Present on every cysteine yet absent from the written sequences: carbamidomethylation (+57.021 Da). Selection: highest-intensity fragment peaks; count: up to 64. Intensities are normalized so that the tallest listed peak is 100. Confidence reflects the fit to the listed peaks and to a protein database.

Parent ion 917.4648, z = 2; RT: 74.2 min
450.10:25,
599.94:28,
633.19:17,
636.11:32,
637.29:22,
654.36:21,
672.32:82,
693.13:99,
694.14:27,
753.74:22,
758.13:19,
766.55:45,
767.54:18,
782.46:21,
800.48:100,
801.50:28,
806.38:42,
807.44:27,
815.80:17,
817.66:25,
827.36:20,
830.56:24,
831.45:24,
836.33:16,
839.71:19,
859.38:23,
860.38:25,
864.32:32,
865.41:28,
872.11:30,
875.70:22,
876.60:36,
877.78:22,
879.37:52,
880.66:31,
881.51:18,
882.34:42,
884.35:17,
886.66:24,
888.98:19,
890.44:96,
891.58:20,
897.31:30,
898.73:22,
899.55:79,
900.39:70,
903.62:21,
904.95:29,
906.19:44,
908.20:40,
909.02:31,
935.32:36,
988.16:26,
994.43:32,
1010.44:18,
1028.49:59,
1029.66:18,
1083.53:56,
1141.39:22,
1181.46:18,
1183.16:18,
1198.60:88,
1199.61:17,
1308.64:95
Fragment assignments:
672.32: y6
800.48: y7
899.55: y8
1028.49: y9
1141.39: y10
1198.60: y11
599.94: y11^2+
766.55: y13^2+
450.10: b3
636.11: b4
693.13: b5
806.38: b6
935.32: b7
654.36: y6-H2O
782.46: y7-H2O
1010.44: y9-H2O
908.20: precursor-H2O^2+
694.14: b5 13C
801.50: y7 13C
807.44: b6 13C
1029.66: y9 13C
1199.61: y11 13C
Match: [Acetyl]-MEFWGLEVKPNQSVK (confidence 0.99)
Modified residues: acetylation on the N-terminus
Molecular formula: C84H128N20O24S
Precursor mass error: +1.1 ppm
Matched intensity: 43%
Cleavages seen: 8 of 14
Observed mass: 1832.915 Da
Order not fixed by the main ion series: M1-E2, P10-K15

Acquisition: The protein sample was treated with trypsin for digestion. Fragmentation was carried out by CID. Low-resolution MS/MS; allow 0.5 m/z on fragment masses.